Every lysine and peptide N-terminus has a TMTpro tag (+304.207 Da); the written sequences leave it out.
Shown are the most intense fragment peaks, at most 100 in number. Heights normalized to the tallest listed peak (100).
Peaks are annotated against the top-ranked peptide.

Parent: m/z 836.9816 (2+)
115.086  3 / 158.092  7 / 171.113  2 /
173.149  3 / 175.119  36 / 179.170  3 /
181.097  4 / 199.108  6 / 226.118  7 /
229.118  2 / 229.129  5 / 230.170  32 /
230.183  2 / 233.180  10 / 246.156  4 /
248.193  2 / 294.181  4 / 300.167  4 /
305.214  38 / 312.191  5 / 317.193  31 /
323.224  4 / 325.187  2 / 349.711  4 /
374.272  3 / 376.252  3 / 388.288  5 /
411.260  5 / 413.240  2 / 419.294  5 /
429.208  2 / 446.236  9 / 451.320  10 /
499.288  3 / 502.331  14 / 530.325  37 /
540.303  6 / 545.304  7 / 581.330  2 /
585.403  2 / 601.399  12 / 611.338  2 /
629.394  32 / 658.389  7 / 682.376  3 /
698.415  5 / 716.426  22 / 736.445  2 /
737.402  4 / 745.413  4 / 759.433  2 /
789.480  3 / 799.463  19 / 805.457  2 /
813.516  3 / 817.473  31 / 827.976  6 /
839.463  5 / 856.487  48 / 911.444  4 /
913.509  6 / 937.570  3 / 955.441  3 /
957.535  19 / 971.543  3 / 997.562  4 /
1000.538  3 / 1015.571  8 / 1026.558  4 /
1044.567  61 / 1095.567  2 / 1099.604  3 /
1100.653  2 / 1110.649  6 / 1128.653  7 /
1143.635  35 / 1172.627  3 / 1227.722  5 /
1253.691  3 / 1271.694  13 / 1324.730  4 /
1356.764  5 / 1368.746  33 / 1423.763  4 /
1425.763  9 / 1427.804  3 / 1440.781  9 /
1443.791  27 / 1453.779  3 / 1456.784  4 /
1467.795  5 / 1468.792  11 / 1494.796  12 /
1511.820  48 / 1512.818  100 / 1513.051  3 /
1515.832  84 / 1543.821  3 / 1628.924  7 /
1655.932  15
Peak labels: 175.119 y1 +R | 246.156 y2 +A | 317.193 y3 +A | 446.236 y4 +E | 545.304 y5 +V | 658.389 y6 +L | 759.433 y7 +T | 856.487 y8 +P | 957.535 y9 +T | 1044.567 y10 +S | 1143.635 y11 +V | 1271.694 y12 +Q | 530.325 b2 +PQ | 629.394 b3 +V | 716.426 b4 +S | 817.473 b5 +T | 1015.571 b7 +PT | 1128.653 b8 +L | 1227.722 b9 +V | 1356.764 b10 +E | 1427.804 b11 +A | 158.092 y1-NH3 | 229.129 y2-NH3 | 300.167 y3-NH3 | 429.208 y4-NH3 | 839.463 y8-NH3 | 1026.558 y10-H2O | 1253.691 y12-H2O | 698.415 b4-H2O | 799.463 b5-H2O | 997.562 b7-H2O | 1110.649 b8-H2O | 374.272 a1 | 502.331 a2 | 601.399 a3 | 789.480 a5 | 827.976 prec-H2O^2 | 171.113 internal-TP-CO | 181.097 internal-TP-H2O | 199.108 internal-TP | 229.118 internal-VE | 294.181 internal-PTL-H2O | 312.191 internal-PTL | 411.260 internal-PTLV | 413.240 internal-TPTL | 540.303 internal-PTLVE | 611.338 internal-PTLVEA | 305.214 intact tag
Possible sequences:
1) PQVSTPTLVEAAR [very high, 99%]
Mods: only the fixed ones
Molecular formula: C67[13C]7H126N18[15N]2O23
Share of listed intensity explained: 53%
From protein: Albumin (Alb, P07724)
Species: Mus musculus
Precursor neutral mass: 1671.949 Da

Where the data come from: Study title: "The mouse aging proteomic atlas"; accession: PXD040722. The sample comes from Mus musculus. Enzyme used for proteolysis: trypsin. Acquisition was done on Orbitrap Fusion Lumos.